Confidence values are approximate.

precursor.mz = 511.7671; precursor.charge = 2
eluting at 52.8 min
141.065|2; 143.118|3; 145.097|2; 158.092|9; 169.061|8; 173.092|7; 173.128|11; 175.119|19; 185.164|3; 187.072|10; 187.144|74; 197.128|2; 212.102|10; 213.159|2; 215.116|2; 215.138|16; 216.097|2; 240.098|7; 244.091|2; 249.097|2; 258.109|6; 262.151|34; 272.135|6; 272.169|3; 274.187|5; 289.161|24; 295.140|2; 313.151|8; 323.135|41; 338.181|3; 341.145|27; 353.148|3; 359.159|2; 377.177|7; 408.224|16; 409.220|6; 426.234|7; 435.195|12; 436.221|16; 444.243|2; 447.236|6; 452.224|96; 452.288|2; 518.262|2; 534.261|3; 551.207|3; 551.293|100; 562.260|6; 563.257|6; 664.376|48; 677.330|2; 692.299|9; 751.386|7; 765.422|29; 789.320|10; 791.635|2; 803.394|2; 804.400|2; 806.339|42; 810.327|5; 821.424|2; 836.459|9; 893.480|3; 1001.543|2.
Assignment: EGATLVYGGR
Conf.: 0.99
Mods: none; Theoretical neutral mass: 1021.5193 Da; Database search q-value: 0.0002; Organism: Rattus norvegicus; Stretches of unproven order: none
Fragment annotation:
- 145.097: internal-AT-CO
- 158.092: y(1)-NH3
- 169.061: b(2)-H2O
- 173.092: internal-AT
- 175.119: y(1)
- 185.164: internal-LV-CO
- 187.072: b(2)
- 187.144: internal-TL-CO
- 197.128: internal-TL-H2O
- 213.159: internal-LV
- 215.116: y(2)-NH3
- 215.138: internal-TL
- 240.098: b(3)-H2O
- 258.109: b(3)
- 272.135: y(3)-NH3
- 289.161: y(3)
- 341.145: b(4)-H2O
- 359.159: b(4)
- 435.195: y(4)-NH3
- 452.224: y(4)
- 534.261: y(5)-NH3
- 551.293: y(5)
- 664.376: y(6)
- 765.422: y(7)
- 836.459: y(8)
- 893.480: y(9)

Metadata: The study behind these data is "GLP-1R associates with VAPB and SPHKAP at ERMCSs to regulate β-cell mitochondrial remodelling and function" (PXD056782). Species: Rattus norvegicus. Experimental condition: material: beta cell line (insulinoma cells); extract: anti-FLAG co-immunoprecipitate, on-bead tryptic digest. The digest was prepared with trypsin. Instrument = Q Exactive; fragmentation = HCD.